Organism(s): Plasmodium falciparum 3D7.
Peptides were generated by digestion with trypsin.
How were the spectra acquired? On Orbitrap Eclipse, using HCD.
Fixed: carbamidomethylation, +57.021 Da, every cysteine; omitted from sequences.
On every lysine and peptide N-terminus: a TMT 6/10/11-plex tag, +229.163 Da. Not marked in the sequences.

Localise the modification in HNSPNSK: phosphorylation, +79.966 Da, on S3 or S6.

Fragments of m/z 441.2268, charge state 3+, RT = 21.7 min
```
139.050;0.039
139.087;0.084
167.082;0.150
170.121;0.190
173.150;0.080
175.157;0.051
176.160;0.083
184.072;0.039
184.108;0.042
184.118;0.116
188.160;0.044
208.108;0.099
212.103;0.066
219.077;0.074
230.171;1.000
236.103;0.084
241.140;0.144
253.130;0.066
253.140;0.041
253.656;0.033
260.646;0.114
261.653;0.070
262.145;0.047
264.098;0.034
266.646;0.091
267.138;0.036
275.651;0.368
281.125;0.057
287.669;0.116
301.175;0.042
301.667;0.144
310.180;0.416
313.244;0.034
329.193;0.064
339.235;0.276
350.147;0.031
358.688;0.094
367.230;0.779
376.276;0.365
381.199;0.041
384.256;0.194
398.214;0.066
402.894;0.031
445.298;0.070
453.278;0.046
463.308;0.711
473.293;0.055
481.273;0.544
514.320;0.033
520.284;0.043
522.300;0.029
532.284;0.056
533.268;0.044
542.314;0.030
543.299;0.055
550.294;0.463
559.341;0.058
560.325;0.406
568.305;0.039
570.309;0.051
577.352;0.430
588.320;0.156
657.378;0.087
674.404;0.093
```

For y2 at 463.308, y3 at 577.352 and y4 at 674.404, S3 gives a match and placement on S6 gives none. Answer: S3 (HNS(+79.97)PNSK).

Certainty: 0.99
Explained peaks:
376.276: y1
463.308: y2
577.352: y3
674.404: y4
367.230: b1
184.118: b1++
481.273: b2
241.140: b2++
445.298: y2-H2O
559.341: y3-H2O
560.325: y3-NH3
657.378: y4-NH3
329.193: y4-NH3++
550.294: b3-H3PO4
275.651: b3-H3PO4++
381.199: b5-H3PO4++
339.235: a1
453.278: a2
184.108: int(PN-CO)
212.103: int(PN)
230.171: intact tag